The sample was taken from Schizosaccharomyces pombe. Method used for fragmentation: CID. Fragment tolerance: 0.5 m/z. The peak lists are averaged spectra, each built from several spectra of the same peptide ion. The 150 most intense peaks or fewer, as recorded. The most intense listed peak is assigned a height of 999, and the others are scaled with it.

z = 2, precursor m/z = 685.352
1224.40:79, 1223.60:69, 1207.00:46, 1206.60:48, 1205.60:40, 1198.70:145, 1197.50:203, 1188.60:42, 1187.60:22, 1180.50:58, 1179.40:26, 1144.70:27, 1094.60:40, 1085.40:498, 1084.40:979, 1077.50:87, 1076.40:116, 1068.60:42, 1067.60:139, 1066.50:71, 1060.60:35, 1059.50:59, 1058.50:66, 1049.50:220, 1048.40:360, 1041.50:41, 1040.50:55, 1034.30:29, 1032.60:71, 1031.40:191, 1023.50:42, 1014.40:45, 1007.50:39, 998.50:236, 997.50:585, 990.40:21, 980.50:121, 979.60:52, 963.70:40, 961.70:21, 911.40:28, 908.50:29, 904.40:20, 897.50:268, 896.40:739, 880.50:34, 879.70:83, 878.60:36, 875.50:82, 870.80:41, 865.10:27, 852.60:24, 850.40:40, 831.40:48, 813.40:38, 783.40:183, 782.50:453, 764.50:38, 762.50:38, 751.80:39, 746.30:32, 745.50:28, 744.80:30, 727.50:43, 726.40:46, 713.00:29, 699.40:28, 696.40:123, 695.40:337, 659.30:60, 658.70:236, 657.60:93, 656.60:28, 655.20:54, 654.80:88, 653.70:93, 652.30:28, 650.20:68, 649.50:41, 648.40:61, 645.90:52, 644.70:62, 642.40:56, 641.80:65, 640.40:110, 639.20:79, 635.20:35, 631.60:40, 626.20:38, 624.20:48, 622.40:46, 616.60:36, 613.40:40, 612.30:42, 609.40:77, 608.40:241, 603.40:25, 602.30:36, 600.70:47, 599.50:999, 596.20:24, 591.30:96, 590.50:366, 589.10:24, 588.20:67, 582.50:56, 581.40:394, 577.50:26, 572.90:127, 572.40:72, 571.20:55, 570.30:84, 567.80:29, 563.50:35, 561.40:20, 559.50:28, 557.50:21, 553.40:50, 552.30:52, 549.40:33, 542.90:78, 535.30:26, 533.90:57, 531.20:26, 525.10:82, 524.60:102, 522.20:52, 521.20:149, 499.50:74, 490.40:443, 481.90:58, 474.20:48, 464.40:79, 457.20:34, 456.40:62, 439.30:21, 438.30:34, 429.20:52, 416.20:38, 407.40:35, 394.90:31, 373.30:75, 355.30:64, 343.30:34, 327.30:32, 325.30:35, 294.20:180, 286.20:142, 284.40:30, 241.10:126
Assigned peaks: b3 286.20 | y2 294.20 | b4-H2O 355.30 | b4 373.30 | y3 407.40 | y4 464.40 | b5 474.20 | y5 521.20 | y5+i 522.20 | b6-H2O 570.30 | y12^2 599.50 | y6 608.40 | y6+i 609.40 | y7 695.40 | y7+i 696.40 | b8 762.50 | y8 782.50 | y8+i 783.40 | b9-H2O 831.40 | y9 896.40 | y9+i 897.50 | y10-NH3 980.50 | y10 997.50 | y10+i 998.50 | b12-H2O 1058.50 | y11-H2O 1066.50 | y11-NH3 1067.60 | y11-NH3+i 1068.60 | b12 1076.40 | b12+i 1077.50 | y11 1084.40 | y11+i 1085.40 | y12 1197.50 | y12+i 1198.70 | b13-H2O 1205.60 | b13-NH3 1206.60 | b13 1223.60
Proposed peptide: TALSTNSSSGGIFK [high]
Formula: C58H96N16O22
Matched intensity: 52%
Bond coverage: 12 of 13
Species: Schizosaccharomyces pombe
Order not fixed by the main ion series: T1-A2